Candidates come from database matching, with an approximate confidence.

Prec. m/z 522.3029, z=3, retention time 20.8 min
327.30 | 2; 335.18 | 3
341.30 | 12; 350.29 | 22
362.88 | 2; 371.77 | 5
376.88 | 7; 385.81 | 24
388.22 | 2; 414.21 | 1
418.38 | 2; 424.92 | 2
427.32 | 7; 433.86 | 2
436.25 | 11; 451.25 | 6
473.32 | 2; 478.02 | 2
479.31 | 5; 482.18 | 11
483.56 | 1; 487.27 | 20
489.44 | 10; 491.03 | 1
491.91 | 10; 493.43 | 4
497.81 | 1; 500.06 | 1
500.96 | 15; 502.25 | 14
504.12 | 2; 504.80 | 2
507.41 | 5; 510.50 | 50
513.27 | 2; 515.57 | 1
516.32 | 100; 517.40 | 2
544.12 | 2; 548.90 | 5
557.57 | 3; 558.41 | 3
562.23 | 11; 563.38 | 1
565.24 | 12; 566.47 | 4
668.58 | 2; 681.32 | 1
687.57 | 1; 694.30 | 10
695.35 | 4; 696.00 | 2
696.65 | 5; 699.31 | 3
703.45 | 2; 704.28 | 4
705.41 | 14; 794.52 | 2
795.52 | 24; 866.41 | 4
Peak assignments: 516.32: parent-H2O^3; 385.81: b4^2; 350.29: b3^2; 500.96: b6^2; 502.25: y6^2; 565.24: y2; 436.25: b5^2; 562.23: b2; 694.30: y3; 491.91: b6-H2O^2; 451.25: y1; 866.41: y5; 695.35: y3 M+1; 699.31: b3; 433.86: y5^2; 563.38: b2 M+1
Call: EK(tmtpro)HATENK(tmtpro), 98%
Mods: a TMTpro tag on K2 and a TMTpro tag on K8
Theoretical neutral mass: 1563.8866 Da
Explained intensity: 51%
Bond coverage: 6 of 7
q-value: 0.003
Measured neutral mass: 1563.887 Da
Residues the ladder does not order: E1-K2

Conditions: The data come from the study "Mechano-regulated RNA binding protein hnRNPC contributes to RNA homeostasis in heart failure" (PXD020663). organism=Homo sapiens. Digest: trypsin. Tandem mass spectra were obtained on Orbitrap Fusion Lumos by means of CID fragmentation. Low-resolution MS/MS; allow 0.5 m/z on fragment masses.